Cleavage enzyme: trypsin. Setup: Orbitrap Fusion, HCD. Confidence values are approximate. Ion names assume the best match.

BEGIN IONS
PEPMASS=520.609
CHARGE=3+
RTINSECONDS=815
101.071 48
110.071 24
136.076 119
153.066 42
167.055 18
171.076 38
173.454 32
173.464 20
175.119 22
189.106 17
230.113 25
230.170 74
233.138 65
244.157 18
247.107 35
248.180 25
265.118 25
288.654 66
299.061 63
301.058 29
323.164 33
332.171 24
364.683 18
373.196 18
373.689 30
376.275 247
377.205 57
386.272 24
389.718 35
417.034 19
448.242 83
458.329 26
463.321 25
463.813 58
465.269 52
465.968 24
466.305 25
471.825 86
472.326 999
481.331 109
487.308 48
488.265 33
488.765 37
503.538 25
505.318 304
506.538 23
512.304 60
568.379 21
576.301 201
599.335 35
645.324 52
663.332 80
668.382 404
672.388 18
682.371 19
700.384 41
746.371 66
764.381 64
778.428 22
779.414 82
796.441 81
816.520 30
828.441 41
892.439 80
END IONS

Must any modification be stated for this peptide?
Yes, specifically a TMT 6/10/11-plex tag on the N-terminus, carbamidomethylation on C5 and a TMT 6/10/11-plex tag on K8.

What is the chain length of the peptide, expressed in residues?
A total of 8 residues.

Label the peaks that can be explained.
imm. Q 101.07 | imm. Y 136.08 | cleaved tag 230.17 | y2-H2O²⁺ 244.16 | y1 376.28 | b2 448.24 | y2-H2O 487.31 | y2 505.32 | b3 576.30 | y3 668.38 | b5 892.44

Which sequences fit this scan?
[+229.1629]-SMQRC[+57.0215]YEK[+229.1629]
Confidence in the match: 95%
Runners-up: none in contention

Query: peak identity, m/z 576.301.
Ion: b3. m/z: 576.301. Corresponds to the first 3 residues (SMQ), charge 1+.